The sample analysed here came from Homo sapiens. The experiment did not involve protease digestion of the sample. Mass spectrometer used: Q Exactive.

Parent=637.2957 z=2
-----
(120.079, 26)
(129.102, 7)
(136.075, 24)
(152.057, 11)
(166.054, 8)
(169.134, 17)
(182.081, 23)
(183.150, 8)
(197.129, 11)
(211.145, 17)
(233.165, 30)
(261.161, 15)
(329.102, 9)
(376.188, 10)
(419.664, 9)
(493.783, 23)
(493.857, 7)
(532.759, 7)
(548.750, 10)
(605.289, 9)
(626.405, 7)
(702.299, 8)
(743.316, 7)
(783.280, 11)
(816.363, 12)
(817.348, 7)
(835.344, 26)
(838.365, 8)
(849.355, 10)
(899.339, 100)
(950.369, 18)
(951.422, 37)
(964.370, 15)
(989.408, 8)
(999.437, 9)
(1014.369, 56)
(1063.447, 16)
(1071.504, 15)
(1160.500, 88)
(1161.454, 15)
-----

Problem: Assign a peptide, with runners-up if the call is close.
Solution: IPVDM[+15.9949]KDNYY [0.99]

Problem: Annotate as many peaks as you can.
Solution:
1160.500	y9
136.075	imm Y
182.081	y1
211.145	b2
1063.447	y8
964.370	y7
849.355	y6
183.150	a2
702.299	y5

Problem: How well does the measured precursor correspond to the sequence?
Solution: Expected m/z 637.2921; deviation +5.7 ppm.

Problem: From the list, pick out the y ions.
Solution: y1, y5, y6, y7, y8 and y9.

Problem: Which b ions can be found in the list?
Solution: b2.

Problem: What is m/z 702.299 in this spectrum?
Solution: The peak at m/z 702.299 belongs to y5, i.e. the last 5 residues (KDNYY), charge 1+.